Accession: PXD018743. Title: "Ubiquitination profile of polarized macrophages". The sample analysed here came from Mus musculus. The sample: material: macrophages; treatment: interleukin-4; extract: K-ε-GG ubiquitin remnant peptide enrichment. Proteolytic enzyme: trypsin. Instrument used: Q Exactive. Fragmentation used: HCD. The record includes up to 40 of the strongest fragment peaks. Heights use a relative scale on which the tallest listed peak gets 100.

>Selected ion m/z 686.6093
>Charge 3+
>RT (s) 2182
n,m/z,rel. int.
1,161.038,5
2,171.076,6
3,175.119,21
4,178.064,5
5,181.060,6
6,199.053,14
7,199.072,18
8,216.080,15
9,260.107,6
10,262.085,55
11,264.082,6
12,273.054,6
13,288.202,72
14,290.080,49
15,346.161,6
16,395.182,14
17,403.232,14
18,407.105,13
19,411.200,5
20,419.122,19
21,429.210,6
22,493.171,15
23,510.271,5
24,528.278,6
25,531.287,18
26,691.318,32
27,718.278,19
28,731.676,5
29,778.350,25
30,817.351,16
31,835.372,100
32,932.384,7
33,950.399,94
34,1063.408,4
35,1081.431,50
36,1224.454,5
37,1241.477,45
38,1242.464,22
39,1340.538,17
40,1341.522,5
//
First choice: C(cam)EEGK(gg)VC(cam)MDGSC(cam)QDLR
Confidence in the match: 99%
Modifications: carbamidomethylation on C1, a diglycine remnant of ubiquitin on K5, carbamidomethylation on C7 and carbamidomethylation on C12
Chemical formula: C77H128N26O32S4
Theoretical neutral mass: 2056.8071 Da
Mass error: -0.5 ppm
Intensity explained: 82%
Backbone bonds with an ion: 13 of 15
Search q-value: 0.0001
Source protein: Disintegrin and metalloproteinase domain-containing protein 8 (Adam8, Q05910)
Protein positions: 593-608
Annotated peaks:
y1	175.12
internal-VC(cam)	260.11
a2	262.09
y2	288.20
b2	290.08
y5^2+	346.16
y3	403.23
internal-C(cam)MD	407.11
internal-EGK(gg)-H2O	411.20
b3	419.12
internal-EGK(gg)	429.21
internal-EGK(gg)V	528.28
y4	531.29
y5	691.32
b5	718.28
y6	778.35
b6	817.35
y7	835.37
y8-H2O	932.38
y8	950.40
y9	1081.43
y10	1241.48
y11	1340.54